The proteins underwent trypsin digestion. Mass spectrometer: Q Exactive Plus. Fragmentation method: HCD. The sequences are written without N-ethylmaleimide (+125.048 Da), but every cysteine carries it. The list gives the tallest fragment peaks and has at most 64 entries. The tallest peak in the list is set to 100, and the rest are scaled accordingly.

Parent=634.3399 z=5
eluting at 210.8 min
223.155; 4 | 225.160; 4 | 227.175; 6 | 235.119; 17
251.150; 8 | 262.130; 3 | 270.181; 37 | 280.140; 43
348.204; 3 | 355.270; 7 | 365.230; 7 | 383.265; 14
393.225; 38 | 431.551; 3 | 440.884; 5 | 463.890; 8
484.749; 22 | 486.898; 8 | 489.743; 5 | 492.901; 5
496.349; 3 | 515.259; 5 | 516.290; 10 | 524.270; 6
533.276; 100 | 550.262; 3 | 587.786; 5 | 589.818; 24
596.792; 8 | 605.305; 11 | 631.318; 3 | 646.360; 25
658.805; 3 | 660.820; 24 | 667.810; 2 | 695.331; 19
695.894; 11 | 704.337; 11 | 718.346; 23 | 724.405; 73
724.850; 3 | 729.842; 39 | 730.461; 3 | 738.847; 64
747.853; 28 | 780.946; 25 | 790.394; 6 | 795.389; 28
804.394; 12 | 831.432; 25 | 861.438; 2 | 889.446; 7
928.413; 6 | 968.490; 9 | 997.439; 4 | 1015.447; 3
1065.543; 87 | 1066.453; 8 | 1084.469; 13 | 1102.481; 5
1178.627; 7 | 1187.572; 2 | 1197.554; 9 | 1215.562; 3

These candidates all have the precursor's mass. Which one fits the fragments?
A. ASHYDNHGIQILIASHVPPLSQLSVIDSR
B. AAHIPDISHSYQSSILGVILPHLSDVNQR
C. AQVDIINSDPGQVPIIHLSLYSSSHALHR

B, i.e. AAHIPDISHSYQSSILGVILPHLSDVNQR. How many b and y ions match? 1 for A, 25 for B and 0 for C.

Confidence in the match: firm, 99%
Interpreted peaks: 223.16 = int(HI-CO) | 227.18 = int(IL) | 235.12 = int(PH) | 251.15 = int(HI) | 262.13 = b3-H2O | 270.18 = int(LGV) | 280.14 = b3 | 348.20 = int(HIP) | 365.23 = a4 | 383.27 = int(ILGV) | 393.23 = b4 | 440.88 = b12+++ | 484.75 = y8++ | 515.26 = b10++ | 516.29 = y4 | 524.27 = y9-H2O++ | 533.28 = y9++ | 550.26 = int(PDISH) | 587.79 = b11-H2O++ | 589.82 = y10++ | 596.79 = b11++ | 605.31 = b6 | 631.32 = y5 | 646.36 = y11++ | 660.82 = b12++ | 695.33 = b13-H2O++ | 695.89 = y12++ | 704.34 = b13++ | 718.35 = y6 | 724.41 = y13++ | 738.85 = b14-H2O++ | 747.85 = b14++ | 780.95 = y14++ | 795.39 = b15-H2O++ | 804.39 = b15++ | 831.43 = y7 | 889.45 = b17++ | 968.49 = y8 | 1065.54 = y9 | 1178.63 = y10